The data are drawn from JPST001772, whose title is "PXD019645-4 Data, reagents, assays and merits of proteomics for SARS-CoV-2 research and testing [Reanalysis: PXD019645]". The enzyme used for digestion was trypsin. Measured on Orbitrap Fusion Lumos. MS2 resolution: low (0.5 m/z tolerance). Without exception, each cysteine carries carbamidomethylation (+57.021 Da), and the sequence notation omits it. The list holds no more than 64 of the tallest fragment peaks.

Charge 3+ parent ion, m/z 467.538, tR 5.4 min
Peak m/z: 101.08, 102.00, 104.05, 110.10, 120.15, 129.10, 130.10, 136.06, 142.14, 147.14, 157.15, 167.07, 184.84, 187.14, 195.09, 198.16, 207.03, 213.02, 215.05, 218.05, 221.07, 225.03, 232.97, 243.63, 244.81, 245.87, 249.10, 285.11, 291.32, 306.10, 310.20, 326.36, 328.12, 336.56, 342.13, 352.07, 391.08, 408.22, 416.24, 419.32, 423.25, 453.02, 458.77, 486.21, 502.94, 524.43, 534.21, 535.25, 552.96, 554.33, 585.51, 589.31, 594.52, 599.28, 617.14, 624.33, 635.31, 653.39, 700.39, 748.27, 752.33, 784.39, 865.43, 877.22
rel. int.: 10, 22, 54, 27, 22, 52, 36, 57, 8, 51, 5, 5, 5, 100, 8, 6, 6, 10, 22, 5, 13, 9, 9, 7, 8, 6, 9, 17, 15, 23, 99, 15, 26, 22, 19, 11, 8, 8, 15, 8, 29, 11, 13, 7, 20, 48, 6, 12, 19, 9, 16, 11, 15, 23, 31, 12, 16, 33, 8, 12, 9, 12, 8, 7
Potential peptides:
#1 MM[Oxidation]HSNMETLYK: 70%
#2 M[Oxidation]MHSNMETLYK: 25%
Same sequence; the site is what is uncertain.
Observed mass: 1399.592 Da
Ions assigned, taking the likeliest candidate:
y1 +K 147.14
y2 +Y 310.20
y3 +L 423.25
y4 +T 524.43
y5 +E 653.39
y6 +M 784.39
y10(2+) 635.31
b3 +MM[Oxidation]H 416.24
b5 +SN 617.14
b6 +M 748.27
b7 +E 877.22
y1-H2O 129.10
y9-H2O(2+) 552.96
b4-NH3 486.21
imm(M) 104.05
imm(H) 110.10
imm(Y) 136.06